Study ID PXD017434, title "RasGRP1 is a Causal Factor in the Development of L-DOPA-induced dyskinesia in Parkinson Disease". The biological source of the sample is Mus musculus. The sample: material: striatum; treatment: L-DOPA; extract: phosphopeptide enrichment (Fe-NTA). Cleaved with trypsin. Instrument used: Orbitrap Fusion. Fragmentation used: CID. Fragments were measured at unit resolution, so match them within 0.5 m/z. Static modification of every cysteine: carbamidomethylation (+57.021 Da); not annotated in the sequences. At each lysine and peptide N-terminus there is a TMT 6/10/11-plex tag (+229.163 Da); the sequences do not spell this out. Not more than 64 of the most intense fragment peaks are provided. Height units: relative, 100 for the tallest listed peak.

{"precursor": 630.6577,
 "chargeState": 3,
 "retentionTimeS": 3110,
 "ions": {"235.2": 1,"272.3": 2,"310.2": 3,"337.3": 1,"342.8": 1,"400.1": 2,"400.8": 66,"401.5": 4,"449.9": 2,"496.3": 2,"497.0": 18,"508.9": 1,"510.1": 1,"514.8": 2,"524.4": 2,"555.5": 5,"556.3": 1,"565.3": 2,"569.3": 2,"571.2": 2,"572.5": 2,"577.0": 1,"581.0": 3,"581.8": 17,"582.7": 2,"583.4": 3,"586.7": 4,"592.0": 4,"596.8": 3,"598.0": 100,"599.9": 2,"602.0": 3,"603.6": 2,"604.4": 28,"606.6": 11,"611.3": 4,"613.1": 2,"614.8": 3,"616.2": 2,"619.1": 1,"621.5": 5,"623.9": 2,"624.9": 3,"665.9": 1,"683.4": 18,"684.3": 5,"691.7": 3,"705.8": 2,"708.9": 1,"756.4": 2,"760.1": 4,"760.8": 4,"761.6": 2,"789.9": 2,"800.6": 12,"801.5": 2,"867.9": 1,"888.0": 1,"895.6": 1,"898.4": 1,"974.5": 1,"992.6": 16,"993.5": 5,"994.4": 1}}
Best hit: RHPPT[Phospho]PPDPSGGLPR
Confidence: 99%
Calculated mass: 1888.9512 Da; Mass error: +0.0 ppm; Cleavages seen: 2 of 14; Source protein: Gamma-aminobutyric acid type B receptor subunit 1 (Gabbr1, Q9WV18); Position in protein: 925-939; Precursor neutral mass: 1888.951 Da; Residues the ladder does not order: R1-T5, P6-D8, P9-R15
Fragment matches:
598.0: parent-H3PO4+++
400.8: b5-H3PO4++
604.4: b8++
497.0: y10++
683.4: y7+
992.6: y10+
800.6: b5-H3PO4+
993.5: y10+ iso1
555.5: b8-H3PO4++
624.9: parent-H2O+++
801.5: b5-H3PO4+ iso1